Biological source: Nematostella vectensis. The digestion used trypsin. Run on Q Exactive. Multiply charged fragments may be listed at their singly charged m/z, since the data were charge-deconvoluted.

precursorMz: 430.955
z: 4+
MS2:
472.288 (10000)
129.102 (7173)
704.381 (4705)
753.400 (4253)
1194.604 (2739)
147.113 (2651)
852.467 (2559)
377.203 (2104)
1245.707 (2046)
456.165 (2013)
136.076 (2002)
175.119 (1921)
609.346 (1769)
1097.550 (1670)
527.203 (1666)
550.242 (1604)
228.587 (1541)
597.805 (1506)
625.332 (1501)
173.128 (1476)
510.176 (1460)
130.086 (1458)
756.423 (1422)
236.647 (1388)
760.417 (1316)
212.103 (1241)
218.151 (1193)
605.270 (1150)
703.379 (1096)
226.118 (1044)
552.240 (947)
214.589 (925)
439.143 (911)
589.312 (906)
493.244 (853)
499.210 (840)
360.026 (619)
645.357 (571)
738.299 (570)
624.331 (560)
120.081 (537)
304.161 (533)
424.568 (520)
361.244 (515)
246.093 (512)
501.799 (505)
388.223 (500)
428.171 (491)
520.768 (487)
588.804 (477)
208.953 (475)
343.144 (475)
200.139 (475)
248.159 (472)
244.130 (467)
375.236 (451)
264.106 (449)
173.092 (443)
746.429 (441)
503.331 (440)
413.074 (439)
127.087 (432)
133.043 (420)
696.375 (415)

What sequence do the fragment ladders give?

The precursor at m/z 430.955 with charge 4+ has a neutral mass of 1719.791 Da.

The y-ion series, read from the C-terminus, with a start of 19.018 (water plus a proton):
y1 175.119: +156.101 = R
y3 375.236: +200.117 = a mass that would fit L/I + S, or T + V
y4 472.288: +97.052 = P
y5 609.346: +137.058 = H
y6 696.375: +87.029 = S
y7 753.400: +57.025 = G
y8 852.467: +99.067 = V
y(n) 1097.550: +245.083 = a mass that would fit M + N
y(n) 1194.604: +97.054 = P
Taking the last y ion from MH+ leaves 526.19 = a gap that this step does not resolve

The b-ion series, read from the N-terminus, with a start of 1.007 (one proton):
b(n) 456.165: +455.158 = a gap that this step does not resolve
b(n) 527.203: +71.038 = A
b(n) 738.299: +211.096 = a mass that would fit N + P

Across the two ladders, b 738.299 to the complement of y 1097.550: 114.04 = maybe N, or G + G
Across the two ladders, b 738.299 to the complement of y 852.467: 131.04 = M

These singly charged ions give only part of the sequence: (455.158 Da)AP(114.04 Da)MVGSHP(200.117 Da)R.

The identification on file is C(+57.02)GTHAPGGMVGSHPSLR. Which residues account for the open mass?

455.158 Da is C(+57.02)GTH, whose residues add up to 455.159.
114.04 Da is GG, whose residues add up to 114.043.
200.117 Da is SL, whose residues add up to 200.116.
Its calculated mass is 1719.793 Da, and the precursor gives 1719.791.

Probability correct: 0.99
Fragment matches: 133.043 (a1+) | 175.119 (y1+) | 212.103 (int PGG) | 226.118 (int APG) | 228.587 (b4++) | 236.647 (y4++) | 244.130 (int VGS) | 264.106 (b5++) | 343.144 (int PGGM) | 375.236 (y3+) | 377.203 (y7++) | 428.171 (a4+) | 456.165 (b4+) | 472.288 (y4+) | 499.210 (a5+) | 520.768 (y10++) | 527.203 (b5+) | 588.804 (y12-H2O++) | 597.805 (y12++) | 609.346 (y5+) | 696.375 (y6+) | 738.299 (b8+) | 753.400 (y7+) | 852.467 (y8+) | 1097.550 (y11+) | 1194.604 (y12+)